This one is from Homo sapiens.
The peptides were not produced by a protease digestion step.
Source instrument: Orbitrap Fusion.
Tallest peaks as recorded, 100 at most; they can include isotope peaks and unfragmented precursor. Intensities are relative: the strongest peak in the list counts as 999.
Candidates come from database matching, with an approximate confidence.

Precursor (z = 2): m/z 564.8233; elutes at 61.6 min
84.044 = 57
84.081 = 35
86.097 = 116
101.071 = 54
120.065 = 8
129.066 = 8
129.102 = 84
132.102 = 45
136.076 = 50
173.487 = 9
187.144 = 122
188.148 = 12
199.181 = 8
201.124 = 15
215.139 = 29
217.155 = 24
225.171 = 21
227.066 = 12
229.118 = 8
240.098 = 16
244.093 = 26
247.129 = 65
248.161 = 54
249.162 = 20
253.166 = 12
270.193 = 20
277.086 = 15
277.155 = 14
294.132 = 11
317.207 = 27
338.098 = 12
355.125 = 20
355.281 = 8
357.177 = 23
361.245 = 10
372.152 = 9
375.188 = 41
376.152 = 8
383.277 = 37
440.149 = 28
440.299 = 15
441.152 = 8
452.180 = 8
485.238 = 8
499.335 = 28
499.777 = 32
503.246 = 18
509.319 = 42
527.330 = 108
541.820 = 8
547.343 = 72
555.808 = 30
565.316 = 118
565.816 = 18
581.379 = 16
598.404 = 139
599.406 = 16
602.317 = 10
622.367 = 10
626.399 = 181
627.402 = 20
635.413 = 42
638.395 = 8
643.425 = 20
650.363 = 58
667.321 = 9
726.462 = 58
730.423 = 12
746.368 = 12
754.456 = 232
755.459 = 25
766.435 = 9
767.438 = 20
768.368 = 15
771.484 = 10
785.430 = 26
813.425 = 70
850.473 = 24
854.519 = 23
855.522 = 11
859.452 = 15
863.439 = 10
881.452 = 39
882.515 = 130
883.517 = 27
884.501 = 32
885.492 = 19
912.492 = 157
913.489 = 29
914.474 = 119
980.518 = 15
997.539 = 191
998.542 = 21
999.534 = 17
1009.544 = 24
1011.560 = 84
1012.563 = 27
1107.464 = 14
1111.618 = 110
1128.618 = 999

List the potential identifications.
1. RLLGSVQQDL (very high)

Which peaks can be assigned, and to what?
b7 at 754.46, b9 at 997.54, b6 at 626.40, a6 at 598.40, b8 at 882.52, Imm-L/I at 86.10, b5 at 527.33, y2 at 247.13, a7 at 726.46, Imm-Q-17 at 84.04, Imm-Q at 101.07, y1 at 132.10, b5-18 at 509.32, y3 at 375.19, b3 at 383.28, a5 at 499.34, b8 iso1 at 883.52, b7 iso1 at 755.46, y3-18 at 357.18, a8 at 854.52, b9 iso1 at 998.54, b6 iso1 at 627.40, b2 at 270.19, y4 at 503.25, a6 iso1 at 599.41, y8 at 859.45, b4 at 440.30, b9-17 at 980.52, b2-17 at 253.17, y7 at 746.37, a8 iso1 at 855.52, y5 at 602.32, internal-QQD at 372.15, a3 at 355.28, y2-18 at 229.12, y4-18 at 485.24

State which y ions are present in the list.
y1, y2, y3, y4, y5, y7 and y8.

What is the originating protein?
Pre-B-cell leukemia transcription factor-interacting protein 1 (PBXIP1, Q96AQ6), residues 403 to 412.

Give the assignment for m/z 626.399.
m/z 626.399 = b6; the first 6 residues (RLLGSV), charge 1+.